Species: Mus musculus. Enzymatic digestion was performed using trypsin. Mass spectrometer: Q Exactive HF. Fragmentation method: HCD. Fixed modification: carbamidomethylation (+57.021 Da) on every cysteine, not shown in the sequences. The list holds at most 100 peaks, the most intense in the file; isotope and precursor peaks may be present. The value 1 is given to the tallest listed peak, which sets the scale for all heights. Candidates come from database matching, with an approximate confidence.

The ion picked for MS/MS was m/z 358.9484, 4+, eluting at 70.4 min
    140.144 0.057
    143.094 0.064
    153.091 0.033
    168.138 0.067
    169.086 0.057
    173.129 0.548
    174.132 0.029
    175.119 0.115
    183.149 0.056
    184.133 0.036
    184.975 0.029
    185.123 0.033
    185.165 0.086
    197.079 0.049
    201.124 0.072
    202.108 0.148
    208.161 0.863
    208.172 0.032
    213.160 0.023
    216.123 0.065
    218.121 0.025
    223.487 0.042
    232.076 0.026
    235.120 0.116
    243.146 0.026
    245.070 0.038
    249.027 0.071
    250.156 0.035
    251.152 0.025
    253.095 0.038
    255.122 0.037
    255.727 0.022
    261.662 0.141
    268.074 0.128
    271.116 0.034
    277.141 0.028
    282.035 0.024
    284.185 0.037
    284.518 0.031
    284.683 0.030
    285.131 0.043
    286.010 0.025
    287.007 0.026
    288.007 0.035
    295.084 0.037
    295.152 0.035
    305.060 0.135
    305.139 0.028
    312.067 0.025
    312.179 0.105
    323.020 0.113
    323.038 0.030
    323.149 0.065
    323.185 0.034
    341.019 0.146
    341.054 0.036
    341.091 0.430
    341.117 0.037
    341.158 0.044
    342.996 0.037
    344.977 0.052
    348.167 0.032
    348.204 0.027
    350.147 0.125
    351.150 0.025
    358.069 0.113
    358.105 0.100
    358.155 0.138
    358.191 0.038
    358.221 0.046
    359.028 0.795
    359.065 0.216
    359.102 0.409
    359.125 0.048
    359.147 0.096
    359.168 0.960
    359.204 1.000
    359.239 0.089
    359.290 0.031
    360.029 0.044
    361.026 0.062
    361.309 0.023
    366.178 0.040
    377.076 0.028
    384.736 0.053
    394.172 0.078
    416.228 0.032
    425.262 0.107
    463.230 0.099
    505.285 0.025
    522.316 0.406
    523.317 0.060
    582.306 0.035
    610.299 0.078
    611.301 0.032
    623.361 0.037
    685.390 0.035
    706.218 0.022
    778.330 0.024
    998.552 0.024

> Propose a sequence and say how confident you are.
SLPHDLFTPLHR [0.99]

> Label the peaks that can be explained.
173.129 is a2 | 174.132 is a2 M+1 | 175.119 is y1 | 201.124 is b2 | 218.121 is b4^2+ | 261.662 is y4^2+ | 295.152 is y2-17 | 312.179 is y2 | 348.204 is internal LPH | 350.147 is internal PHD | 351.150 is internal PHD M+1 | 366.178 is internal HDL | 425.262 is y3 | 463.230 is internal LPHD | 505.285 is y4-17 | 522.316 is y4 | 523.317 is y4 M+1 | 610.299 is internal PHDLF | 611.301 is internal PHDLF M+1 | 623.361 is y5 | 998.552 is y8

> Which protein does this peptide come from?
Leucine-rich repeat-containing protein 4B (Lrrc4b, P0C192), residues 293 to 304.